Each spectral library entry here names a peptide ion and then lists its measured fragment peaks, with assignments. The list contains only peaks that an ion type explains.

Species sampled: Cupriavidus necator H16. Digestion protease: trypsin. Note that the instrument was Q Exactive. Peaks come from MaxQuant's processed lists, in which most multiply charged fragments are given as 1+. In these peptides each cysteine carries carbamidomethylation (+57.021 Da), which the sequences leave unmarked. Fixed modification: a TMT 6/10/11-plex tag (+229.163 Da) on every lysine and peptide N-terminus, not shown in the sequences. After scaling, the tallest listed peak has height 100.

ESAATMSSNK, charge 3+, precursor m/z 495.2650
102.056;3.9 <Imm-E>
104.054;76.3 <Imm-M>
147.077;6.5 <internal SS-CO>
157.062;6.8 <internal SS-H2O>
175.072;5.5 <internal SS>
191.086;3.8 <internal MS-CO>
219.081;3.6 <internal MS>
230.171;90.2 <whole tag>
331.220;5.4 <a1>
359.215;15.1 <b1>
376.278;49.4 <y1>
418.253;4.2 <a2>
446.247;23.3 <b2>
473.294;11.5 <y2-NH3>
489.289;14.0 <a3>
490.321;45.2 <y2>
499.274;3.9 <b3-H2O>
517.284;65.6 <b3>
560.326;17.6 <y3-NH3>
577.352;44.2 <y3>
588.321;100.0 <b4>
646.374;3.7 <y4-H2O>
647.356;5.7 <y4-NH3>
661.374;17.0 <a5>
664.384;55.4 <y4>
671.358;60.8 <b5-H2O>
689.368;85.0 <b5>
795.427;6.2 <y5>
820.407;7.0 <b6>
889.430;4.6 <b7-H2O>
Probability correct: 99%

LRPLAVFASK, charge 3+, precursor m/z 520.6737
112.088;12.8 <Imm-R-NH3>
120.082;97.8 <Imm-F>
230.171;100.0 <whole tag>
290.196;14.7 <b3-NH3++>
315.261;15.7 <a1>
343.256;32.7 <b1>
463.310;61.3 <y2>
482.331;29.3 <b2-NH3>
534.347;51.0 <y3>
681.415;52.7 <y4>
681.501;18.4 <a4>
692.468;26.0 <b4-NH3>
709.498;9.3 <b4>
763.505;37.5 <b5-NH3>
780.533;34.5 <b5>
851.607;57.4 <a6>
862.574;16.0 <b6-NH3>
879.601;45.5 <b6>
998.674;34.0 <a7>
1026.670;35.3 <b7>
1069.708;28.1 <a8>
1097.710;31.7 <b8>
Probability correct: 99%